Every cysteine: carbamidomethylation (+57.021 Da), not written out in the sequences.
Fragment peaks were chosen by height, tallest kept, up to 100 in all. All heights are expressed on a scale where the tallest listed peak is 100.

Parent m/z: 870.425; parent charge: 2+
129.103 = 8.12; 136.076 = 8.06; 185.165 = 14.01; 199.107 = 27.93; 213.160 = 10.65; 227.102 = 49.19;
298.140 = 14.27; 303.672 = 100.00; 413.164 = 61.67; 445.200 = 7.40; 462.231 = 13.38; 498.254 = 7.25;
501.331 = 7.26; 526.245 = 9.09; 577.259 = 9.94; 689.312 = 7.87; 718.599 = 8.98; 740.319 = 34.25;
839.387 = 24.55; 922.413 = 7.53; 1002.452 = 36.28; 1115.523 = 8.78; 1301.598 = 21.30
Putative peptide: VLPEADIYVYDNNSK
Probability correct: 99%
Other possibilities: nothing close
PTMs: none
Elemental formula: C78H118N18O27
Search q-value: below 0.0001
Neutral mass: 1738.835 Da
What each peak is:
y4: 462.23
y5: 577.26
y6: 740.32
y7: 839.39
y8: 1002.45
y9: 1115.52
y11: 1301.60
b2: 213.16
y1-H2O: 129.10
y4-NH3: 445.20
a2: 185.17
internal-PEA: 298.14
internal-PEAD: 413.16
internal-PEADIY: 689.31
imm Y: 136.08

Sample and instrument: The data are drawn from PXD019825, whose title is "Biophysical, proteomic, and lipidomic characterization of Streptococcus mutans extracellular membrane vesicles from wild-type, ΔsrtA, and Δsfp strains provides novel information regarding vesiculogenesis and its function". Taxonomy: Streptococcus mutans serotype C. The sample: material: cytoplasmic membrane; medium: Terleckyj defined medium; genotype: wild type. Protein digestion was performed with trypsin. Acquired on Q Exactive HF.